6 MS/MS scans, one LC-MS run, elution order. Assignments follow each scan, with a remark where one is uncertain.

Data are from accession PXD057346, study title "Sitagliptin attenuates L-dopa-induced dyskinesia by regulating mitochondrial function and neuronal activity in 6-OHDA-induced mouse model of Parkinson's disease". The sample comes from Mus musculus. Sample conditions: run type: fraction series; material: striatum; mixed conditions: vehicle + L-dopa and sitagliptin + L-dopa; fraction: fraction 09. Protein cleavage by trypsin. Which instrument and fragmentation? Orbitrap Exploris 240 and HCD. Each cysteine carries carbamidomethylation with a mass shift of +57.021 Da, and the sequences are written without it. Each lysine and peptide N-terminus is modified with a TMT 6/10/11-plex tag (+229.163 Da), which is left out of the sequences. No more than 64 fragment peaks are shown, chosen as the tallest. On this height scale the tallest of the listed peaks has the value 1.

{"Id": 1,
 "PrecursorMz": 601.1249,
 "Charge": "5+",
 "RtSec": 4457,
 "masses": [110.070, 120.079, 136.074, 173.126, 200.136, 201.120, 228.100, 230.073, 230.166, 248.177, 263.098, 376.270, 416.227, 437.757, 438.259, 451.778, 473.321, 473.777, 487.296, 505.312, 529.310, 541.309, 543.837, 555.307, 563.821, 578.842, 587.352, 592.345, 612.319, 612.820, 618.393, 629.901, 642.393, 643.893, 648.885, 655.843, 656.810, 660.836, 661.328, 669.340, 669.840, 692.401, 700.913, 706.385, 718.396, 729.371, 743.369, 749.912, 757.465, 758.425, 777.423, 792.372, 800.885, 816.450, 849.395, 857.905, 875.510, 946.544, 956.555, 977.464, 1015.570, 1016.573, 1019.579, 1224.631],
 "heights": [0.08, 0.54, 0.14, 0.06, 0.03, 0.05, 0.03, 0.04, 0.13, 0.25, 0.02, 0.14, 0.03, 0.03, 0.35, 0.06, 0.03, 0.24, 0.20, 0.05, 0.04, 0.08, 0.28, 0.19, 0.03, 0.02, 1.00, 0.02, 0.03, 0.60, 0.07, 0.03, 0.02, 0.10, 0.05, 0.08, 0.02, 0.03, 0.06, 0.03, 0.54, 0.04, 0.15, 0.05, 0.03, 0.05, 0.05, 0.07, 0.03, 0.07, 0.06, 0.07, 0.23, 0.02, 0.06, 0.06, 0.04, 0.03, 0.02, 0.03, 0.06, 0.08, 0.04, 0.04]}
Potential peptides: unknown

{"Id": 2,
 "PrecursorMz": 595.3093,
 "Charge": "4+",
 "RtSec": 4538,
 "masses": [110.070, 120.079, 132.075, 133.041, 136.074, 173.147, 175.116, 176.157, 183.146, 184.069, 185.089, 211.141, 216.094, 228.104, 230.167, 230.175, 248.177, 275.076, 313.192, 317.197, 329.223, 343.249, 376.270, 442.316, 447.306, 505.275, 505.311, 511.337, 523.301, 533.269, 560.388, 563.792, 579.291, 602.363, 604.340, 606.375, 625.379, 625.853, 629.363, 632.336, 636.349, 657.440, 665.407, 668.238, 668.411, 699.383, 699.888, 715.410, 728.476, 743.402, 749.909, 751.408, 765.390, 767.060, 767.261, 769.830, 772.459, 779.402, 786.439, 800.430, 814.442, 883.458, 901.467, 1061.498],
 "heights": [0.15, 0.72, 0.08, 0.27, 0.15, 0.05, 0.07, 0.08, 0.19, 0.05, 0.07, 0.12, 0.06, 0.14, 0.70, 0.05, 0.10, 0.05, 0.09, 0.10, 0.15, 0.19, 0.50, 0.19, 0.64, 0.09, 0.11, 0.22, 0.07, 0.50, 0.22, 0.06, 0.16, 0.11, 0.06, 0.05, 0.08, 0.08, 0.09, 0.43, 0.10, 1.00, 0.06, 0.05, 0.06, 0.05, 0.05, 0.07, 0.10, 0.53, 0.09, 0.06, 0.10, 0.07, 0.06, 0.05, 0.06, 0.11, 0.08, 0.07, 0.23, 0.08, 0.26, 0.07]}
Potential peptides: unidentified

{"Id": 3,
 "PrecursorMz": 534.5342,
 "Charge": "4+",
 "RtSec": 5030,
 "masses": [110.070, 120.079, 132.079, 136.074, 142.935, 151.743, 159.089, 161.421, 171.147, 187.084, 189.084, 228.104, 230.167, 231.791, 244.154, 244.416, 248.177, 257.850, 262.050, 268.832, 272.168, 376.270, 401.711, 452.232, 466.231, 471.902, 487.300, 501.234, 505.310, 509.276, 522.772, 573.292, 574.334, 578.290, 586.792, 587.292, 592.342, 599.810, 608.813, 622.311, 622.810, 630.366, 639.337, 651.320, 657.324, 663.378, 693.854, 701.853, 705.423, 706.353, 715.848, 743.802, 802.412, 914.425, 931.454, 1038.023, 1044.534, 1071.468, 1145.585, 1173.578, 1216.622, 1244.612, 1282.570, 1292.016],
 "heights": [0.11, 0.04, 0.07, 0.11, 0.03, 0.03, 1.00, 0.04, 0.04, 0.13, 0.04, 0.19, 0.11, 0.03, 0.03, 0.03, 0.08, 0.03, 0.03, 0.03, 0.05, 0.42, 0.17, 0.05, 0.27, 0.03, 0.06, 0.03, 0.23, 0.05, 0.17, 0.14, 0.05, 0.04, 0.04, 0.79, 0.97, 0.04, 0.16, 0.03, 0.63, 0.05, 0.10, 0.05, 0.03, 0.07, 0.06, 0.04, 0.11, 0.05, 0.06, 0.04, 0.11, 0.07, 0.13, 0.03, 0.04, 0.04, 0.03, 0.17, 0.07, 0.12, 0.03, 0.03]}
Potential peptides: not identified

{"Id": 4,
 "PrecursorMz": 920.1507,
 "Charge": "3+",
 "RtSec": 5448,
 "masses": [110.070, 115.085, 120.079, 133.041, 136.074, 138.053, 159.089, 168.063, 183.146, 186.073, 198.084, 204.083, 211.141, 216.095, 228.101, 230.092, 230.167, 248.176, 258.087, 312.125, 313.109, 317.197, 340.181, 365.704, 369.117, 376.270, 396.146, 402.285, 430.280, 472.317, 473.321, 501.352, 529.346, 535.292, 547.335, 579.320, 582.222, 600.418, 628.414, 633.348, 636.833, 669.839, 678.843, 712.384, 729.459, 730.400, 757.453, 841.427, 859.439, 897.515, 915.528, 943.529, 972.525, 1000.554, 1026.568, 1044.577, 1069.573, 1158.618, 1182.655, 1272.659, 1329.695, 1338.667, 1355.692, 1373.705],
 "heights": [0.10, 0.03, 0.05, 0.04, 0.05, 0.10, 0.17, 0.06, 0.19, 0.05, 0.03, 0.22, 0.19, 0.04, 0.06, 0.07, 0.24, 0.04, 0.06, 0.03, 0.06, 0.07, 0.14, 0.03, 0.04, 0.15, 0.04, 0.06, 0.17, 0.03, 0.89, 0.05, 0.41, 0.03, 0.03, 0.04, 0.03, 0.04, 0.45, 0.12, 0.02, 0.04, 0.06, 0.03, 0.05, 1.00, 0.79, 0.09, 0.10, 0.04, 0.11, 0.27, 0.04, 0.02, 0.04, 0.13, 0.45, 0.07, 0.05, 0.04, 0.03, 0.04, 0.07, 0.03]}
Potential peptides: no peptide assigned

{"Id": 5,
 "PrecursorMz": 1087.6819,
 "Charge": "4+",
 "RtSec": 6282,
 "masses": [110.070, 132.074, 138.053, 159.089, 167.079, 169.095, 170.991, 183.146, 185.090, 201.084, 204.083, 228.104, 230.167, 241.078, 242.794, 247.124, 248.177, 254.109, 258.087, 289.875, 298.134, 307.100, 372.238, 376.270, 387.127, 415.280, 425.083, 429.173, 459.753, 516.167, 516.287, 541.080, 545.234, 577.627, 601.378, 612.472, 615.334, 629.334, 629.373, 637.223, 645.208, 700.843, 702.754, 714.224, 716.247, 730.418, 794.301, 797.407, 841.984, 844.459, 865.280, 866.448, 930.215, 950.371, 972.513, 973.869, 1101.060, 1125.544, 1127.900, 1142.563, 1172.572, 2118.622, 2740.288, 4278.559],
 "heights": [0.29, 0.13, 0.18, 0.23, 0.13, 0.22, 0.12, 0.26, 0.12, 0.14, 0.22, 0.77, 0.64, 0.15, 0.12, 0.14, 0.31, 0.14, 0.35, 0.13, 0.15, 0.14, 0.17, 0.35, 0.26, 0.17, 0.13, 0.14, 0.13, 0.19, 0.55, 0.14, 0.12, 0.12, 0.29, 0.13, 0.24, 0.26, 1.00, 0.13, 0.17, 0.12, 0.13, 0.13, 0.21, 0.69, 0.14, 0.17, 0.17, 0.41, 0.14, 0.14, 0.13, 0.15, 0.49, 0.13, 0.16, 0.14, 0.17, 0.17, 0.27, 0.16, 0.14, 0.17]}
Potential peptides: unidentified

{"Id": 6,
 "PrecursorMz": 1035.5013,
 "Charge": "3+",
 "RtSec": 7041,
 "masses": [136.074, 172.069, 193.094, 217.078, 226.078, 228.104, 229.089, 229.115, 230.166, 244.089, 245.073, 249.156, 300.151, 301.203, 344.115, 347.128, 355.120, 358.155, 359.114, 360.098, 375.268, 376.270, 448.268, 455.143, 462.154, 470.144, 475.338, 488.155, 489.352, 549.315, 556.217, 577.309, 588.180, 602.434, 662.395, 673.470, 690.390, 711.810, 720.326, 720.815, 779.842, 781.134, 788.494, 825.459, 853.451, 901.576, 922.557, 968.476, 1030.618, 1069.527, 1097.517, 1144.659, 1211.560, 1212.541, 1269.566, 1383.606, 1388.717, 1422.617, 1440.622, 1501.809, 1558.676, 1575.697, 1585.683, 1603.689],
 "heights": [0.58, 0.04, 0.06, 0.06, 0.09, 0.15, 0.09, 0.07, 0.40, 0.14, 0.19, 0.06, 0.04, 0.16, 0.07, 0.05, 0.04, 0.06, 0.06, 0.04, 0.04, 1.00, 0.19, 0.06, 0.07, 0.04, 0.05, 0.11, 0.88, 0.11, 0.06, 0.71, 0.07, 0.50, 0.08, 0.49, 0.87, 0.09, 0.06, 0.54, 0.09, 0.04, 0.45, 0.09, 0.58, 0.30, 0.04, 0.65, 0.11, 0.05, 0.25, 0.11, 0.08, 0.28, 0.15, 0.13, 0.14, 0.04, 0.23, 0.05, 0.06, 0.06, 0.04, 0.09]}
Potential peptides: no reliable match